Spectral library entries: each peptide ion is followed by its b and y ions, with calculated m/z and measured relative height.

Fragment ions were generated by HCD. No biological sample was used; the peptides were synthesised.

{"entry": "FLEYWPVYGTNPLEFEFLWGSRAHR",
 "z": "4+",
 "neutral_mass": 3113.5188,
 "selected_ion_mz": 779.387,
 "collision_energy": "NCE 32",
 "ms2": {"175.119": [21, "y1"], "261.160": [29, "b2"], "390.202": [18, "b3"], "553.266": [8, "b4"], "565.304": [9, "y9^2"], "582.302": [13, "y14^3"], "703.360": [21, "y11^2"], "739.345": [17, "b5"], "767.881": [45, "y12^2"], "824.423": [17, "y13^2"], "872.950": [100, "y14^2"], "929.971": [26, "y15^2"], "935.466": [10, "b7"], "1009.006": [31, "y17^2"], "1090.537": [63, "y18^2"]}}

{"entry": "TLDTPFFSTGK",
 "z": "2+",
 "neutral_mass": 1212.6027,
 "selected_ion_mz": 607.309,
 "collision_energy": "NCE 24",
 "ms2": {"147.113": [1, "y1"], "204.134": [2, "y2"], "215.139": [54, "b2"], "305.182": [2, "y3"], "330.166": [20, "b3"], "392.205": [7, "y7^2"], "392.214": [7, "y4"], "431.214": [19, "b4"], "442.729": [3, "y8^2"], "500.243": [1, "y9^2"], "528.266": [1, "b5"], "539.282": [3, "y5"], "556.785": [2, "y10^2"], "675.335": [1, "b6"], "686.351": [3, "y6"], "783.404": [55, "y7"], "822.403": [1, "b7"], "884.451": [20, "y8"], "909.435": [1, "b8"], "999.478": [100, "y9"], "1010.483": [1, "b9"], "1112.562": [2, "y10"]}}

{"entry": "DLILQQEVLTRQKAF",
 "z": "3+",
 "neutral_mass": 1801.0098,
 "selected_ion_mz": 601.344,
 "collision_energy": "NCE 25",
 "ms2": {"166.086": [10, "y1"], "183.113": [1, "y3^2"], "229.118": [37, "b2"], "237.123": [1, "y2"], "342.202": [25, "b3"], "375.716": [1, "y6^2"], "432.259": [2, "y7^2"], "455.286": [5, "b4"], "481.793": [2, "y8^2"], "546.314": [6, "y9^2"], "610.343": [19, "y10^2"], "649.378": [2, "y5"], "674.373": [40, "y11^2"], "711.404": [1, "b6"], "730.915": [100, "y12^2"], "750.426": [1, "y6"], "787.457": [51, "y13^2"], "863.510": [1, "y7"], "962.578": [1, "y8"], "1091.621": [1, "y9"], "1219.679": [1, "y10"]}}

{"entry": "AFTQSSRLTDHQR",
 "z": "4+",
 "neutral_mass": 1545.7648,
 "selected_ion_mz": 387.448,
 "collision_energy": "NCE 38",
 "ms2": {"175.119": [59, "y1"], "219.113": [7, "b2"], "220.622": [12, "y3^2"], "278.135": [3, "y4^2"], "303.178": [28, "y2"], "385.201": [5, "y6^2"], "440.236": [100, "y3"], "506.768": [6, "y8^2"], "550.284": [43, "y9^2"], "555.263": [15, "y4"], "614.313": [14, "y10^2"], "656.311": [23, "y5"], "664.837": [8, "y11^2"], "769.395": [16, "y6"]}}

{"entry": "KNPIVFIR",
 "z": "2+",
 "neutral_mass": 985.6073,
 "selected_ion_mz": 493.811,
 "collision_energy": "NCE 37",
 "ms2": {"175.119": [13, "y1"], "243.145": [8, "b2"], "288.203": [3, "y2"], "340.198": [1, "b3"], "372.742": [5, "y6^2"], "429.763": [1, "y7^2"], "435.271": [10, "y3"], "453.282": [1, "b4"], "534.340": [24, "y4"], "552.350": [1, "b5"], "647.424": [11, "y5"], "744.477": [100, "y6"], "858.520": [22, "y7"]}}

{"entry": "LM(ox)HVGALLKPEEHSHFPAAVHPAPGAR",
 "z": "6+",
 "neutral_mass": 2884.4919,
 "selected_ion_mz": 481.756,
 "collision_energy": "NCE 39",
 "ms2": {"175.119": [24, "y1"], "199.596": [1, "b3^2"], "200.619": [15, "y4^2"], "246.156": [2, "y2"], "249.131": [1, "b4^2"], "261.127": [6, "b2"], "277.641": [1, "b5^2"], "284.664": [15, "y6^2"], "303.178": [11, "y3"], "313.160": [1, "b6^2"], "316.179": [6, "y10^3"], "348.530": [3, "y11^3"], "353.193": [13, "y7^2"], "369.702": [1, "b7^2"], "398.186": [17, "b3"], "400.230": [100, "y4"], "402.727": [1, "y8^2"], "438.246": [3, "y9^2"], "471.267": [19, "y5"], "473.764": [4, "y10^2"], "490.292": [2, "b9^2"], "497.254": [5, "b4"], "517.936": [1, "y15^3"], "522.291": [9, "y11^2"], "554.276": [3, "b5"], "565.959": [1, "b15^3"], "568.320": [88, "y6"], "595.825": [2, "y12^2"], "614.982": [1, "b16^3"], "625.313": [9, "b6"], "705.379": [13, "y7"], "738.397": [5, "b7"], "779.906": [1, "b14^2"], "804.448": [3, "y8"], "848.435": [1, "b15^2"], "851.481": [2, "b8"], "875.485": [2, "y9"], "946.522": [2, "y10"], "1043.574": [4, "y11"], "1190.643": [1, "y12"]}}

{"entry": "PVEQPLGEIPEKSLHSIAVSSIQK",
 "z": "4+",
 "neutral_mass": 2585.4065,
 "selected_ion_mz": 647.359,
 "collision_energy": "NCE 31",
 "ms2": {"147.113": [22, "y1"], "197.128": [28, "b2"], "275.171": [9, "y2"], "326.171": [17, "b3"], "454.230": [40, "b4"], "475.287": [4, "y4"], "535.304": [3, "y10^2"], "541.974": [31, "y15^3"], "551.282": [9, "b5"], "552.298": [9, "b15^3"], "562.320": [19, "y5"], "579.668": [13, "y16^3"], "581.309": [15, "b16^3"], "641.690": [8, "y18^3"], "661.388": [17, "y6"], "664.366": [14, "b6"], "699.409": [12, "y13^2"], "711.735": [35, "y20^3"], "721.388": [12, "b7"], "732.425": [33, "y7"], "763.930": [6, "y14^2"], "797.436": [8, "y22^3"], "812.457": [100, "y15^2"], "827.944": [4, "b15^2"], "830.458": [7, "y23^3"], "845.509": [10, "y8"], "850.430": [47, "b8"], "868.999": [9, "y16^2"], "932.541": [15, "y9"], "933.520": [8, "y17^2"], "962.031": [16, "y18^2"], "963.515": [16, "b9"], "963.520": [16, "b18^2"], "1067.099": [14, "y20^2"], "1069.600": [7, "y10"]}}

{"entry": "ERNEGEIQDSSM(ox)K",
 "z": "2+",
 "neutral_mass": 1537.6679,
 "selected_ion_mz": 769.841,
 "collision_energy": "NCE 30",
 "ms2": {"147.113": [22, "y1"], "286.151": [3, "b2"], "294.148": [18, "y2"], "381.180": [18, "y3"], "468.212": [60, "y4"], "529.237": [20, "b4"], "536.239": [4, "b9^2"], "583.239": [19, "y5"], "586.258": [3, "b5"], "705.320": [29, "y12^2"], "711.298": [19, "y6"], "715.301": [39, "b6"], "824.382": [13, "y7"], "828.385": [36, "b7"], "956.443": [34, "b8"], "1010.446": [13, "y9"], "1071.470": [100, "b9"], "1158.502": [22, "b10"], "1245.534": [21, "b11"], "1392.570": [15, "b12"]}}

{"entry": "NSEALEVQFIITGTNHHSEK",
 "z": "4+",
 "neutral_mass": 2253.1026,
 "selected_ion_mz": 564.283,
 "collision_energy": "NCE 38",
 "ms2": {"147.113": [62, "y1"], "202.082": [55, "b2"], "251.121": [4, "y6^3"], "331.125": [36, "b3"], "363.187": [26, "y3"], "402.162": [44, "b4"], "455.212": [28, "y8^2"], "500.246": [50, "y4"], "505.736": [88, "y9^2"], "515.246": [24, "b5"], "562.278": [43, "y10^2"], "618.820": [16, "y11^2"], "637.305": [27, "y5"], "644.289": [34, "b6"], "660.325": [6, "b18^3"], "692.354": [10, "y12^2"], "751.348": [15, "y6"], "852.396": [6, "y7"], "909.417": [68, "y8"], "1010.465": [100, "y9"], "1123.549": [39, "y10"]}}

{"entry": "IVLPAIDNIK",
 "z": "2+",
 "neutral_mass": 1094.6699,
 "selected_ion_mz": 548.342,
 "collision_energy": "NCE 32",
 "ms2": {"147.113": [5, "y1"], "213.160": [81, "b2"], "260.197": [1, "y2"], "326.244": [7, "b3"], "374.240": [6, "y3"], "385.724": [60, "y7^2"], "442.266": [16, "y8^2"], "489.267": [7, "y4"], "602.351": [8, "y5"], "673.388": [14, "y6"], "770.441": [100, "y7"], "883.525": [30, "y8"], "982.593": [3, "y9"]}}

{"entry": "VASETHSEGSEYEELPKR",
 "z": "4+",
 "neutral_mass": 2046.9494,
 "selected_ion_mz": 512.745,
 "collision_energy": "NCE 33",
 "ms2": {"171.113": [28, "b2"], "175.119": [21, "y1"], "200.637": [10, "y3^2"], "257.179": [11, "y4^2"], "258.145": [1, "b3"], "303.214": [4, "y2"], "321.700": [7, "y5^2"], "386.222": [7, "y6^2"], "400.267": [100, "y3"], "467.753": [18, "y7^2"], "513.351": [59, "y4"], "520.914": [8, "y13^3"], "532.275": [1, "y8^2"], "554.597": [11, "y14^3"], "575.791": [1, "y9^2"], "597.611": [1, "y15^3"], "604.301": [9, "y10^2"], "626.622": [25, "y16^3"], "642.393": [72, "y5"], "650.301": [27, "y17^3"], "668.823": [2, "y11^2"], "712.326": [18, "b7"], "712.339": [18, "y12^2"], "771.436": [58, "y6"], "780.868": [14, "y13^2"], "831.392": [5, "y14^2"], "895.913": [2, "y15^2"], "934.499": [28, "y7"], "1063.542": [2, "y8"], "1114.465": [2, "b11"], "1207.595": [4, "y10"], "1423.670": [2, "y12"]}}

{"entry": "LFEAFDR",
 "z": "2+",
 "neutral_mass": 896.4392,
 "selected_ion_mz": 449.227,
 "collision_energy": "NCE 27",
 "ms2": {"175.119": [9, "y1"], "261.160": [20, "b2"], "290.146": [3, "y2"], "390.202": [3, "b3"], "392.685": [3, "y6^2"], "437.214": [9, "y3"], "461.239": [1, "b4"], "508.251": [32, "y4"], "637.294": [100, "y5"], "784.362": [34, "y6"]}}

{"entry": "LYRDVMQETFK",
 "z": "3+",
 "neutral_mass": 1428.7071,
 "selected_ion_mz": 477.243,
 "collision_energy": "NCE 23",
 "ms2": {"147.113": [8, "y1"], "217.132": [2, "b3^2"], "274.645": [13, "b4^2"], "277.155": [3, "b2"], "294.181": [7, "y2"], "324.179": [17, "b5^2"], "326.669": [12, "y5^2"], "389.699": [15, "b6^2"], "392.189": [16, "y6^2"], "395.229": [17, "y3"], "433.256": [2, "b3"], "441.723": [1, "y7^2"], "453.729": [13, "b7^2"], "518.250": [4, "b8^2"], "524.271": [49, "y4"], "548.283": [14, "b4"], "568.774": [8, "b9^2"], "577.287": [37, "y9^2"], "647.351": [67, "b5"], "652.330": [91, "y5"], "658.819": [100, "y10^2"], "778.392": [26, "b6"], "783.371": [22, "y6"], "882.439": [1, "y7"], "906.450": [3, "b7"], "1035.493": [1, "b8"]}}

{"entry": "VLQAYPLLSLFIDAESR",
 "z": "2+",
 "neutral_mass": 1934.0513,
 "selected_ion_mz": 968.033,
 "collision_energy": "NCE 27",
 "ms2": {"213.160": [5, "b2"], "262.151": [1, "y2"], "341.218": [15, "b3"], "412.255": [25, "b4"], "462.231": [11, "y4"], "575.319": [35, "b5"], "577.258": [4, "y5"], "680.877": [6, "y12^2"], "690.342": [4, "y6"], "762.409": [7, "y13^2"], "837.410": [9, "y7"], "861.957": [4, "y15^2"], "898.540": [4, "b8"], "950.494": [8, "y8"], "1037.526": [19, "y9"], "1150.610": [4, "y10"], "1360.747": [100, "y12"], "1523.810": [8, "y13"], "1594.848": [5, "y14"]}}